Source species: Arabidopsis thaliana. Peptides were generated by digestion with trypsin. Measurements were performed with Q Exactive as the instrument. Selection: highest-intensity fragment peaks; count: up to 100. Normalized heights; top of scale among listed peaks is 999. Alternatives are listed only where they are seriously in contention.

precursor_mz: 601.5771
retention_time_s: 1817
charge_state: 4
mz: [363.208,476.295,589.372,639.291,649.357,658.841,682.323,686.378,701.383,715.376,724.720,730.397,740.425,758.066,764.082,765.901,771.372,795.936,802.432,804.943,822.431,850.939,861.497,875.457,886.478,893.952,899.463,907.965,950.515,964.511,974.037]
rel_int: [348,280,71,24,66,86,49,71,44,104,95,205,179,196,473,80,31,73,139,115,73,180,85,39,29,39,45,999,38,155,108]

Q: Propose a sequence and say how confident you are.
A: LTDQSHIEHRVLVDGNLITSR (firm)

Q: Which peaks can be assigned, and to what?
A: 907.97 = b16++; 764.08 = y20+++; 730.40 = y19+++; 850.94 = b15++; 740.43 = y13++; 964.51 = b17++; 804.94 = y14++; 715.38 = b12++; 658.84 = b11++; 861.50 = y15++; 795.94 = y14-H2O++; 822.43 = b14++; 686.38 = y6-NH3; 589.37 = y5; 649.36 = y17+++; 682.32 = b6; 899.46 = b16-NH3++; 875.46 = y8